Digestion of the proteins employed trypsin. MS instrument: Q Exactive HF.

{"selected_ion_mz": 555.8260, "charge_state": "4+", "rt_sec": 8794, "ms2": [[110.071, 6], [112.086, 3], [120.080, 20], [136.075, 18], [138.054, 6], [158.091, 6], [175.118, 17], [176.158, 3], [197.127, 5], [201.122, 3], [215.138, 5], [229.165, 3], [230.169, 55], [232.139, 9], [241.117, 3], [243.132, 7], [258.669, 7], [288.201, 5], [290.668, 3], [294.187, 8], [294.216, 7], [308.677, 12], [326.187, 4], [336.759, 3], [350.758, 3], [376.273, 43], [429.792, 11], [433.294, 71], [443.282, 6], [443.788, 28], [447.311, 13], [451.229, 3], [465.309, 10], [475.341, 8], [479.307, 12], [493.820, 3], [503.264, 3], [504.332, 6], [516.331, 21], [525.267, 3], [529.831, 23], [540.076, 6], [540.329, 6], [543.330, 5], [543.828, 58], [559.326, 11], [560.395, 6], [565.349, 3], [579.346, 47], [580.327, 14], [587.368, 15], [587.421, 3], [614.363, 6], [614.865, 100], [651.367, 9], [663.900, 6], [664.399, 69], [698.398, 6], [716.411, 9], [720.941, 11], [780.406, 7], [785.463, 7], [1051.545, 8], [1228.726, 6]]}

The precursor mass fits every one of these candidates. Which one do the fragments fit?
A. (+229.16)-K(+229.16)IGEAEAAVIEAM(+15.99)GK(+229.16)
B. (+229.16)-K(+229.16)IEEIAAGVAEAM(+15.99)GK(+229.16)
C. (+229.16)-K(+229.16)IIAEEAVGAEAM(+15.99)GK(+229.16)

A - (+229.16)-K(+229.16)IGEAEAAVIEAM(+15.99)GK(+229.16). Count of matched b and y ions: 19 for A, 12 for B and 12 for C.

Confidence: 99%
Peaks accounted for: 215.14 internal IE-CO; 230.17 cleaved tag; 243.13 internal IE; 258.67 y3-CH4SO++; 290.67 y3++; 294.19 y4-CH4SO++; 294.22 b1++; 326.19 y4++; 350.76 b2++; 376.27 y1+; 433.29 y2+; 443.79 b4++; 479.31 b5++; 516.33 y3-CH4SO+; 543.83 b6++; 579.35 b7++; 580.33 y3+; 587.37 y4-CH4SO+; 587.42 b1+; 614.87 b8++; 651.37 y4+; 664.40 b9++; 716.41 y5-CH4SO+; 720.94 b10++; 780.41 y5+; 785.46 b11++; 1228.73 b8+